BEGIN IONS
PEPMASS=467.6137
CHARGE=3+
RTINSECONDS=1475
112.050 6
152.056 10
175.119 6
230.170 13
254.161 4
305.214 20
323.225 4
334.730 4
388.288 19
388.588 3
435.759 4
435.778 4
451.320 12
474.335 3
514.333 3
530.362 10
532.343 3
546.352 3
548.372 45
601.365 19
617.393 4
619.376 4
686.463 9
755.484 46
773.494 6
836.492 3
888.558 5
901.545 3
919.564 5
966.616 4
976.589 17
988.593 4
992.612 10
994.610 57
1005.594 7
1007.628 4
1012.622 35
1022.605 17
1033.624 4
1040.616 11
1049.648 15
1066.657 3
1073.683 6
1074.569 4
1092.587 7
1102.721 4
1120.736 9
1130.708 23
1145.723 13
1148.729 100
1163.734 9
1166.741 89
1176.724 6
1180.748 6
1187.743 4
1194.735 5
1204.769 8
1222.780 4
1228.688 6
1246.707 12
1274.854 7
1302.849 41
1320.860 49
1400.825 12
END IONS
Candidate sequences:
#1 [+42.0106]-MPALLERPK[+304.2071]: strong
Mods: acetylation on the N-terminus and a TMTpro tag on K9
Error: +0.8 ppm
Bond coverage: 3 of 8
Stretches of unproven order: M1-P2, A3-R7
Annotated peaks: y1+ at 451.32, y2+ at 548.37, y7+ at 1130.71, y2-H2O+ at 530.36, y3-H2O+ at 686.46, precursor+ at 1400.83, intact tag at 305.21

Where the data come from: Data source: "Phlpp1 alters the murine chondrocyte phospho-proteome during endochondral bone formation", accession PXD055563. In terms of species, the sample is from Mus musculus. Conditions of this sample: material: chondrocytes; extract: phosphopeptide enriched (Fe-NTA); fraction: 02. Proteolysis: trypsin. Run on Orbitrap Fusion Lumos.